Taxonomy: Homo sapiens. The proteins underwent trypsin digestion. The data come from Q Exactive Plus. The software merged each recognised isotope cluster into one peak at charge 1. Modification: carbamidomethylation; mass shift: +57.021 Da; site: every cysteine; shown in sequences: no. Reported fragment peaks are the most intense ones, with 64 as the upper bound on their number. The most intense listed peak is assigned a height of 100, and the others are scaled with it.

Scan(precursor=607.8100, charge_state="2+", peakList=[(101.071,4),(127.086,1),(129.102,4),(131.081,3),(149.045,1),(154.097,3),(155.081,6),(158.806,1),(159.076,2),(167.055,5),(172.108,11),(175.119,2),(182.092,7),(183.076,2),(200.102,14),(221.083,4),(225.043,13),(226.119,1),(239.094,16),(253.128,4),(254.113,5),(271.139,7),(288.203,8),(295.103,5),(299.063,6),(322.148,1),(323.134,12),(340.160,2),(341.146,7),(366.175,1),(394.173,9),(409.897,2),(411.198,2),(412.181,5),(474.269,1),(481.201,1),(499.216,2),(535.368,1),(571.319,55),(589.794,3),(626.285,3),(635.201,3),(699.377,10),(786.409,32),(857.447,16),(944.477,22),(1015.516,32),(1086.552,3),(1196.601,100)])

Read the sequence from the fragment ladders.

The precursor sits at m/z 607.8100 with charge 2+, so the neutral mass is 1213.605 Da.

y ladder as read from the C-terminus, with water plus a proton (19.018) as the base:
y1 175.119: +156.101 = R
y2 288.203: +113.084 = L/I
y 474.269: +186.066 = a gap (could be W, or A + D, or E + G, in either order)
y 571.319: +97.050 = P
y 699.377: +128.058 = Q
y 786.409: +87.032 = S
y 857.447: +71.038 = A
y 944.477: +87.030 = S
y 1015.516: +71.039 = A
y 1086.552: +71.036 = A
Mass difference, last y ion to MH+: 128.06 = Q

For the b series, read from the N-terminus and start from a proton (1.007):
b2 200.102: +199.095 = a gap (could be A + Q, in either order)
b3 271.139: +71.037 = A

Together the steps give QAASASQP[186.066]LR, with each open stretch written as its mass. I and L are not distinguished.

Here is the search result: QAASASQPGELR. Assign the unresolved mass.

GE accounts for the 186.066 gap (calc. 186.064).
Its calculated mass is 1213.605 Da, and the precursor gives 1213.605.

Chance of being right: 99%
Peaks accounted for: 175.12 is y1 +R; 288.20 is y2 +L; 474.27 is y4 +GE; 571.32 is y5 +P; 699.38 is y6 +Q; 786.41 is y7 +S; 857.45 is y8 +A; 944.48 is y9 +S; 1015.52 is y10 +A; 1086.55 is y11 +A; 200.10 is b2 +QA; 271.14 is b3 +A; 182.09 is b2-18; 183.08 is b2-17; 253.13 is b3-18; 254.11 is b3-17; 340.16 is b4-18; 341.15 is b4-17; 411.20 is b5-18; 412.18 is b5-17; 499.22 is b6-17; 626.29 is b7-18; 101.07 is a1; 172.11 is a2; 127.09 is internal-PG-28; 131.08 is internal-AS-28; 155.08 is internal-PG; 159.08 is internal-AS; 226.12 is internal-QP